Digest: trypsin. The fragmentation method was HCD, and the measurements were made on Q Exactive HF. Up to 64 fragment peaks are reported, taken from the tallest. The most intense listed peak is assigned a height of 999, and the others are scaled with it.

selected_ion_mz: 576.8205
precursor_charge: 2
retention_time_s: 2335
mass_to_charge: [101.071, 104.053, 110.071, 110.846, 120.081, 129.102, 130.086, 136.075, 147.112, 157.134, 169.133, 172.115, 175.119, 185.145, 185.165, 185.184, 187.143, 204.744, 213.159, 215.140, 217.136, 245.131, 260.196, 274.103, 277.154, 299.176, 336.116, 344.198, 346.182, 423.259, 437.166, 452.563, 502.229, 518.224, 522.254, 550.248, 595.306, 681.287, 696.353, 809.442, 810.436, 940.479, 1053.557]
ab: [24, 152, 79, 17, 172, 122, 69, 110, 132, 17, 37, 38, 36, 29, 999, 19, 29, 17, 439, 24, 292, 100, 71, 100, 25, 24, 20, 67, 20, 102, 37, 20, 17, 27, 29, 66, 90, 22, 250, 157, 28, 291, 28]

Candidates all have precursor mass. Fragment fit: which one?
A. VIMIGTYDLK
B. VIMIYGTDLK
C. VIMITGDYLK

C, namely VIMITGDYLK. Matched ions (b and y): 8 for A, 8 for B and 10 for C.

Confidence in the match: 99%
What each peak is:
185.17	a2
213.16	b2
217.14	int IM-28
940.48	y8
696.35	y6
809.44	y7
104.05	immonium M
147.11	y1
129.10	y1-18
136.08	immonium Y
423.26	y3
245.13	int IM
274.10	int TGD
595.31	y5
260.20	y2
130.09	y1-17
344.20	b3
437.17	int TGDY
187.14	int IT-28
1053.56	y9
277.15	int YL
215.14	int IT
336.12	int GDY